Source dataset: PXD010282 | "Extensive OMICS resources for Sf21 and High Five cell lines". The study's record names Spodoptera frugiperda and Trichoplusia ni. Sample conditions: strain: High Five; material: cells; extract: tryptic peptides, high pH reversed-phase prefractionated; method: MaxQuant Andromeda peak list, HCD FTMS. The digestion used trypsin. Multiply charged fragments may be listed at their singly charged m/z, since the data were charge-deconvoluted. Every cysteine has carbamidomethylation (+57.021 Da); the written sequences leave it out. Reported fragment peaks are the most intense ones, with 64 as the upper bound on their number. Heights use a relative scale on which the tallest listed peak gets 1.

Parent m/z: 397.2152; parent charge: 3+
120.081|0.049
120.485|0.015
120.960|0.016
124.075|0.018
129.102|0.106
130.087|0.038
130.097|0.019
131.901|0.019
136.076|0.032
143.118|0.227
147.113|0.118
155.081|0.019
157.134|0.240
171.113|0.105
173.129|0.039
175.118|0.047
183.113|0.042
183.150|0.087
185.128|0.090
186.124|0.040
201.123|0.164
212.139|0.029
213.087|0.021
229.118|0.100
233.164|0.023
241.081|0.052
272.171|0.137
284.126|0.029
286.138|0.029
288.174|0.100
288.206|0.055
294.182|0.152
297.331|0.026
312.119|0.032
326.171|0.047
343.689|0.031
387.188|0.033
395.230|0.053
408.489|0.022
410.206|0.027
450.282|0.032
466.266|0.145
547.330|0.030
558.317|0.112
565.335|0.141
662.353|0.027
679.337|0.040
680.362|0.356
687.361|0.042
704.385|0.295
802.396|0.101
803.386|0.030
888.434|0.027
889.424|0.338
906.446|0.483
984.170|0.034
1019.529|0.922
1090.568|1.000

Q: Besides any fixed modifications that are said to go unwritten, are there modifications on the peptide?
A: Negative.

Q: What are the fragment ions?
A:
| m/z | ion |
|---|---|
| 175.118 | y(1) |
| 272.171 | y(2) |
| 288.174 | y(4)(2+) |
| 704.385 | y(5) |
| 410.206 | y(6)(2+) |
| 906.446 | y(7) |
| 1019.529 | y(8) |
| 1090.568 | y(9) |
| 171.113 | b(2) |
| 558.317 | y(4)-NH3 |
| 687.361 | y(5)-NH3 |
| 343.689 | y(5)-H2O(2+) |
| 802.396 | y(6)-NH3 |
| 888.434 | y(7)-H2O |
| 889.424 | y(7)-NH3 |
| 143.118 | a(2) |
| 157.134 | int. AL-CO |
| 173.129 | int. LS-CO |
| 183.113 | int. LS-H2O |
| 185.128 | int. AL |
| 201.123 | int. LS |
| 387.188 | int. ALSD |
| 120.081 | immonium F |

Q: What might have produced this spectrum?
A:
* VALSDEFRPR, 0.99

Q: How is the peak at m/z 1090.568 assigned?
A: Peak m/z 1090.568 -> y(9): the last 9 residues (ALSDEFRPR), charge 1+.

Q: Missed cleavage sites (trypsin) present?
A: Zero missed sites.

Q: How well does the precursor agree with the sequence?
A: The calculated m/z is 397.2157, so the error is -1.1 ppm.